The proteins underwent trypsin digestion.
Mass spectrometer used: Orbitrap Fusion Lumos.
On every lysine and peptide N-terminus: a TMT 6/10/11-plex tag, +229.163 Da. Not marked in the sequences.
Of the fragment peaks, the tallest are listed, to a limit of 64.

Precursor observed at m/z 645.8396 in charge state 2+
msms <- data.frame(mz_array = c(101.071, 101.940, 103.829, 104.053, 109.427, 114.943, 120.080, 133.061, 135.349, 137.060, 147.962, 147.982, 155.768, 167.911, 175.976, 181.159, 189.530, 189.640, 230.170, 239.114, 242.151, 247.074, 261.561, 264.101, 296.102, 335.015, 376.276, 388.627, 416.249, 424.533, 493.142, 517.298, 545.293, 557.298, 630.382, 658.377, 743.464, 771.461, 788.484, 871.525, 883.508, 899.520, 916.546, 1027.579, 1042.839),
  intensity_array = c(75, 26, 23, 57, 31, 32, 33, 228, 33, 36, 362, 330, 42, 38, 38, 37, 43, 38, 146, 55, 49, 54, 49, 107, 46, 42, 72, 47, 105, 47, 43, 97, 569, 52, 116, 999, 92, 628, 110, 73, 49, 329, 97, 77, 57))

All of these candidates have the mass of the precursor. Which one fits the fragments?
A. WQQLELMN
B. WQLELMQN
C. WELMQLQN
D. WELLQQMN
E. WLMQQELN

Answer: D
Match counts for b and y ions: 4 for A, 3 for B, 4 for C, 8 for D and 2 for E.

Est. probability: 99%
Fragment ions:
  133.061 y1
  264.101 y2
  416.249 b1
  545.293 b2
  658.377 b3
  771.461 b4
  899.520 b5
  1027.579 b6
  247.074 y2-NH3
  517.298 a2
  630.382 a3
  743.464 a4
  871.525 a5
  242.151 internal LQ
  101.071 Imm-Q
  104.053 Imm-M
  230.170 cleaved tag